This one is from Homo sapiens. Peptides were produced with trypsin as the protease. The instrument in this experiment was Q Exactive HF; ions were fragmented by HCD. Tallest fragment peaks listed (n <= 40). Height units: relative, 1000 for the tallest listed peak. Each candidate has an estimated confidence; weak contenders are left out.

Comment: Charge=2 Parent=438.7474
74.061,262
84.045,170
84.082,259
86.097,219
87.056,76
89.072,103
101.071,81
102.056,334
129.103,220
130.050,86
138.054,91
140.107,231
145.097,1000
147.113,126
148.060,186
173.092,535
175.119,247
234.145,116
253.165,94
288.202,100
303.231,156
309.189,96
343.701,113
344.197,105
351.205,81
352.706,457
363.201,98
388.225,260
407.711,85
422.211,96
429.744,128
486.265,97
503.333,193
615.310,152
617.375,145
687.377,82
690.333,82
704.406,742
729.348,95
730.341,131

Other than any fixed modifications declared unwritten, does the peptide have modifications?
Modifications to report: none.

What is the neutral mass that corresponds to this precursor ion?
In daltons, 875.480, from (m/z − 1.00728) × 2.

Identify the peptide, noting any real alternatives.
1. TASNSKLR (prob. 99%)

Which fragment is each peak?
- 175.119: y1
- 288.202: y2
- 503.333: y4
- 617.375: y5
- 309.189: y5^2
- 704.406: y6
- 352.706: y6^2
- 388.225: y7^2
- 173.092: b2
- 687.377: y6-NH3
- 343.701: y6-H2O^2
- 344.197: y6-NH3^2
- 74.061: a1
- 145.097: a2
- 429.744: parent-H2O^2
- 84.082: K-NH3 immonium
- 86.097: L/I immonium
- 87.056: N immonium

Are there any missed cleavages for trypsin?
It contains 1, located after K6.

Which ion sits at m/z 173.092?
The signal at m/z 173.092 is annotated b2: the first 2 residues (TA), charge 1+.

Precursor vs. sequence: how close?
Error in ppm: -2.5 (calculated m/z 438.7485).

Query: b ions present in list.
b2.